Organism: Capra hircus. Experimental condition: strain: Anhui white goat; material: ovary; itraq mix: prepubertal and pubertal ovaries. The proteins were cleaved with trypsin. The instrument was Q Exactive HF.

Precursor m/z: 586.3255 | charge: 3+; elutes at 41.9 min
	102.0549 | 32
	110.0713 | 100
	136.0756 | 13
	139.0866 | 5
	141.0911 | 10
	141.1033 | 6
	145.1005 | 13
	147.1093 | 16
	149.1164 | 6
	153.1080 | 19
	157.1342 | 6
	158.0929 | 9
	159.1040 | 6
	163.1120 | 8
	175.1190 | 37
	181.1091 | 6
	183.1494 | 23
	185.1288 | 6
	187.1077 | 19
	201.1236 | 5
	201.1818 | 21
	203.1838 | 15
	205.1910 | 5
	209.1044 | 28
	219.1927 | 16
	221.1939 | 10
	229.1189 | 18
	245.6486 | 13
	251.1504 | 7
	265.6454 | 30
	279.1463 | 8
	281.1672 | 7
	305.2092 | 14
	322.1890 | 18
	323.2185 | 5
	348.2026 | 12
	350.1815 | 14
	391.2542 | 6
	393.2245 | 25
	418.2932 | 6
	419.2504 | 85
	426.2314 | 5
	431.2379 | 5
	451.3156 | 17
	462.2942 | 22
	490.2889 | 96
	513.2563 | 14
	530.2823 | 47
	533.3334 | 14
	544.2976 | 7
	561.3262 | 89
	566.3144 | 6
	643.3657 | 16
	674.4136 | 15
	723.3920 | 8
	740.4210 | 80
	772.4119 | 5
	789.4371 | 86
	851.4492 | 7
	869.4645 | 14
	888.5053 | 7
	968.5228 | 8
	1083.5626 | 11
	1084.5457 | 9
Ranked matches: {"[+304.2054]-NAALDVEPIHAFR": 0.99}
Modified residues: an iTRAQ 8-plex tag on the N-terminus
Molecular formula: C72[13C]7H125N22[15N]O22
Calculated monoisotopic mass: 1755.9575 Da
Intensity explained: 76%
Backbone bonds with an ion: 12 of 12
Observed mass: 1755.955 Da
Peak assignments: 175.1190: y_1, 322.1890: y_2, 393.2245: y_3, 530.2823: y_4, 265.6454: y_4++, 643.3657: y_5, 740.4210: y_6, 869.4645: y_7, 968.5228: y_8, 1083.5626: y_9, 419.2504: b_1, 490.2889: b_2, 561.3262: b_3, 674.4136: b_4, 789.4371: b_5, 888.5053: b_6, 158.0929: y_1-NH3, 513.2563: y_4-NH3, 723.3920: y_6-NH3, 851.4492: y_7-H2O, 426.2314: y_7-H2O++, 544.2976: b_3-NH3, 772.4119: b_5-NH3, 391.2542: a_1, 462.2942: a_2, 533.3334: a_3, 157.1342: internal-AL-CO, 181.1091: internal-HA-CO, 185.1288: internal-AL, 201.1236: internal-LD-CO, 209.1044: internal-HA, 229.1189: internal-LD, 251.1504: internal-IH, 348.2026: internal-PIH, 102.0549: imm. E, 110.0713: imm. H